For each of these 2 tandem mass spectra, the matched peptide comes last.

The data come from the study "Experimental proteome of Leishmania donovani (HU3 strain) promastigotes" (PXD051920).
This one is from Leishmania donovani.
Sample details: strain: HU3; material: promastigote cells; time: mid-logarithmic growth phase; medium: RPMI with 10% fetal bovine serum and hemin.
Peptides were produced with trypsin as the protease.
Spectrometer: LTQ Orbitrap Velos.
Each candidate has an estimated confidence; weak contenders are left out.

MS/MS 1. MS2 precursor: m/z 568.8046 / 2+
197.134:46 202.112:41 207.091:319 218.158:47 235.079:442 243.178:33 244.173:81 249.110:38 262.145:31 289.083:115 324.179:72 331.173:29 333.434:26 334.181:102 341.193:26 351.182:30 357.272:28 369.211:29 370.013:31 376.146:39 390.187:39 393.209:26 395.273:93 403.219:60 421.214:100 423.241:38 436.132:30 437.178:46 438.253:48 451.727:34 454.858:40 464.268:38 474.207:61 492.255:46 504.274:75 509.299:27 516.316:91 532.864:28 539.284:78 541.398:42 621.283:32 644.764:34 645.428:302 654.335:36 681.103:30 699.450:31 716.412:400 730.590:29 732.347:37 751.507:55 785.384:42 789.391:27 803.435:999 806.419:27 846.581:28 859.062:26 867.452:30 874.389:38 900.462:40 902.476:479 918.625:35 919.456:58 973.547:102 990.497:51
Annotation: 218.158 (y2) | 334.181 (b3) | 393.209 (y8-H2O²⁺) | 421.214 (b4) | 492.255 (b5) | 516.316 (y5) | 621.283 (b6) | 716.412 (y7) | 803.435 (y8) | 902.476 (y9) | 919.456 (b9) | 973.547 (y10) | 990.497 (b10)
Candidates: {"YAVSAENAIAK": "99%"}
Formula: C50H81N13O17; Intensity explained: 45%; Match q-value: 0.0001; Residues whose order the peaks leave open: N7-I9

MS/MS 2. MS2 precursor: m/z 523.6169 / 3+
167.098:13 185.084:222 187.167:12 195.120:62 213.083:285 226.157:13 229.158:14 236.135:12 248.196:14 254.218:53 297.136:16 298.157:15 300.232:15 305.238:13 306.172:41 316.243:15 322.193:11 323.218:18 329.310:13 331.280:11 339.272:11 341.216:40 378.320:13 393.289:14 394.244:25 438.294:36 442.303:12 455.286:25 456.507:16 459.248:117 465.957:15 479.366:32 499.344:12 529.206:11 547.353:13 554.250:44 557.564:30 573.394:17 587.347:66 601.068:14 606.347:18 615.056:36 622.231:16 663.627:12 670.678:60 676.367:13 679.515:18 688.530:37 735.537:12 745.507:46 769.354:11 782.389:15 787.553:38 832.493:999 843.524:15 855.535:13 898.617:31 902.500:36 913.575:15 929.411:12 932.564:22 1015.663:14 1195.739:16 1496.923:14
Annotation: 185.084 (a2) | 213.083 (b2) | 394.244 (y7²⁺) | 459.248 (y4) | 554.250 (b5) | 587.347 (y5) | 606.347 (y11-NH3²⁺) | 782.389 (b7) | 902.500 (y8)
Candidates: {"DPQNVIDSIKPNTK": "90%"}
Formula: C67H113N19O24; Intensity explained: 28%; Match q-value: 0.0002; Residues whose order the peaks leave open: D1-P2, Q3-V5, S8-I9, P11-K14